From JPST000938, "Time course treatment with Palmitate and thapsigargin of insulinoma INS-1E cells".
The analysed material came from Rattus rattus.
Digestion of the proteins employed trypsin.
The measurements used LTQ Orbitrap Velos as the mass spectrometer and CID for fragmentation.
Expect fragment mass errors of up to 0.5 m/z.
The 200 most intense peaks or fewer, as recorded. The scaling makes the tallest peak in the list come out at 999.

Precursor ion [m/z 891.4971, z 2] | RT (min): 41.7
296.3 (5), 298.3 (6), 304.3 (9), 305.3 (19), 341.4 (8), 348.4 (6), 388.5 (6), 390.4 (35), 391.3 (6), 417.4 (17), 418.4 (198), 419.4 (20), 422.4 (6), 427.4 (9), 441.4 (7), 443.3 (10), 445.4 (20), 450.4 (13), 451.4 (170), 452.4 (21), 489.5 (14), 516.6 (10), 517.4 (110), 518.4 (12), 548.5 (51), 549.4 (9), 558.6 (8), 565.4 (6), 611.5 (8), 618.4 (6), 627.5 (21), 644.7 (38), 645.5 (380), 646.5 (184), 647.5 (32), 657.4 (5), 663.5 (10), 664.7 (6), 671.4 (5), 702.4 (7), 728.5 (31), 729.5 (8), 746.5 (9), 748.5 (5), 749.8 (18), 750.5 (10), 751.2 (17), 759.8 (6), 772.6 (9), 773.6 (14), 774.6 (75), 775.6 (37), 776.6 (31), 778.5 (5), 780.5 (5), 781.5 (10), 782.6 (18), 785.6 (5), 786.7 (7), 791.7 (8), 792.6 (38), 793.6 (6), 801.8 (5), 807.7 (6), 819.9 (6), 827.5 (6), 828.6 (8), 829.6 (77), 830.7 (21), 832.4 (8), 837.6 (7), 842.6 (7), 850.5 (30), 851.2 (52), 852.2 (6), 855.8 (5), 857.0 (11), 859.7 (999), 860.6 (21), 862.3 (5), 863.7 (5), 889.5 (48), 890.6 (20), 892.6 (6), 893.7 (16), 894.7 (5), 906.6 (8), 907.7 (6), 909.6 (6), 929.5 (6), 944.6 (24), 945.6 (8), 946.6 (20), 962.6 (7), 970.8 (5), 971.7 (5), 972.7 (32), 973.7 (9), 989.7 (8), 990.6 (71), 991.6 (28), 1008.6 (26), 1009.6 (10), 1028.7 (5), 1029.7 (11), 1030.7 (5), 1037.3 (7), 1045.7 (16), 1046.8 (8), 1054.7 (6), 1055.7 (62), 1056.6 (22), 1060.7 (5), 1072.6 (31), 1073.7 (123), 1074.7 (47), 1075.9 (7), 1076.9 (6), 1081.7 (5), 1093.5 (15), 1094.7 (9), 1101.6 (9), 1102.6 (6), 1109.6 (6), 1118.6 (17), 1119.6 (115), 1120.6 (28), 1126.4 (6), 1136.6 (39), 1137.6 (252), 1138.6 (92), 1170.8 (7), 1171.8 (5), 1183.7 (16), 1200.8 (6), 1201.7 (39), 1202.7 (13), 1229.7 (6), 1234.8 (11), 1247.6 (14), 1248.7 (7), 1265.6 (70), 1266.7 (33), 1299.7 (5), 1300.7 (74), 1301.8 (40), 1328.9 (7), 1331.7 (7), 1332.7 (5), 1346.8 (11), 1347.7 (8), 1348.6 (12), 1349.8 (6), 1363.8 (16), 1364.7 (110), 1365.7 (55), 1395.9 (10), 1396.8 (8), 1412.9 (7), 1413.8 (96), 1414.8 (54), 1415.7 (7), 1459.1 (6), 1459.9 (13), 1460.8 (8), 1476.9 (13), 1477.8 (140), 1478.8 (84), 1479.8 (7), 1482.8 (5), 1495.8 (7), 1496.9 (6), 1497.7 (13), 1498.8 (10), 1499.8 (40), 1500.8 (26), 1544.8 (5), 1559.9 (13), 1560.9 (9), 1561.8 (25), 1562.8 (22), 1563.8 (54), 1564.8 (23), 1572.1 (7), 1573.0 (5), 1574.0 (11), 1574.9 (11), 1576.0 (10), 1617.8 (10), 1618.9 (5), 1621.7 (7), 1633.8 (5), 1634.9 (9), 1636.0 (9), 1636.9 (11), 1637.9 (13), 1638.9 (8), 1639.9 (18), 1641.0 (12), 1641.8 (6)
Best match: [+304.2054]-IVEQDTM[+15.9949]PPK[+304.2054] (0.99)
PTMs: an iTRAQ 8-plex tag on the N-terminus, oxidation on M7 and an iTRAQ 8-plex tag on K10 | Molecular formula: C64[13C]14H132N18[15N]2O24S | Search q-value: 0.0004 | Residues whose order the peaks leave open: D5-T6
Explained peaks:
390.4 a1+
418.4 b1+
419.4 b1+ isotope
451.4 y1+
452.4 y1+ isotope
517.4 b2+
518.4 b2+ isotope
548.5 y2+
549.4 y2+ isotope
627.5 y3-H2O+
645.5 y3+
646.5 b3+
647.5 b3+ isotope
792.6 y4+
793.6 y4+ isotope
972.7 b6-H2O+
973.7 b6-H2O+ isotope
1008.6 y6+
1009.6 y6+ isotope
1119.6 b7-H2O+ or y7-NH3+
1136.6 y7+
1137.6 b7+
1138.6 b7+ isotope
1265.6 y8+
1266.7 y8+ isotope
1364.7 y9+
1365.7 y9+ isotope